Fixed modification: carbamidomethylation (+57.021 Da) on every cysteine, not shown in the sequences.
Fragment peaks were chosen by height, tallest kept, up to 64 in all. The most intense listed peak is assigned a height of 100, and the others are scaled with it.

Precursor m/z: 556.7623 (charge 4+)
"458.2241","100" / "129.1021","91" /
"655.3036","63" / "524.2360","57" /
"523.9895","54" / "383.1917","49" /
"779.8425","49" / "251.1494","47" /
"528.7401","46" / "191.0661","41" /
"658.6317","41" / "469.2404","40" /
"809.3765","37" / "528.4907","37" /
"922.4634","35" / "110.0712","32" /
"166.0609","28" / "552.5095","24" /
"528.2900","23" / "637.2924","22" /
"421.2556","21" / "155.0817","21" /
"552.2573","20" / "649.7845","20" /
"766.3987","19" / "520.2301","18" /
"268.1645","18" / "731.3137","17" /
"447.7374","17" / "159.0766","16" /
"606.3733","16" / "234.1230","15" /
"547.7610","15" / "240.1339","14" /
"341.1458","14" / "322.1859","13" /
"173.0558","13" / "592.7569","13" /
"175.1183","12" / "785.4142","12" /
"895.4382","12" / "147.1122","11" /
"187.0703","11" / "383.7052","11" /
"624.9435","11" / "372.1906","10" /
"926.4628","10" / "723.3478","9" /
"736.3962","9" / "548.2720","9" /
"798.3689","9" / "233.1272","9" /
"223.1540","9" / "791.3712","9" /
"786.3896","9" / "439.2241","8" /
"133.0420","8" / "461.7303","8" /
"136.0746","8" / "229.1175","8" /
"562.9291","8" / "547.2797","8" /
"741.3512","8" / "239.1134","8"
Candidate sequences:
- IHTGEKPYNCEECGKVFR (0.99)
Modifications: only the fixed ones
Molecular formula: C95H146N28O30S2
Calculated monoisotopic mass: 2223.0201 Da
Mass error: -0.0 ppm
Bond coverage: 14 of 17
Peak identities: y(12)(2+) at 779.8425 | b(2) at 251.1494 | y(17)(4+) 13C at 528.7401 | y(16)(3+) at 658.6317 | y(17)(4+) at 528.4907 | immonium H at 110.0712 | prec-NH3(4+) at 552.5095 | y(3) at 421.2556 | prec-H2O(4+) at 552.2573 | y(10)(2+) at 649.7845 | y(6) at 766.3987 | y(12)(3+) at 520.2301 | y(11)(2+) at 731.3137 | y(5) at 606.3733 | y(2) at 322.1859 | y(9)(2+) at 592.7569 | y(1) at 175.1183 | y(7) at 895.4382 | y(6)(2+) at 383.7052 | y(15)(3+) at 624.9435 | b(8) at 926.4628 | a(2) at 223.1540 | y(7)-H2O(2+) at 439.2241 | immonium C(cam) at 133.0420 | immonium Y at 136.0746 | y(13)(3+) at 562.9291

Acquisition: Recorded for this sample: run type: standard. Fragmented using HCD. The sample consists of synthetic peptides.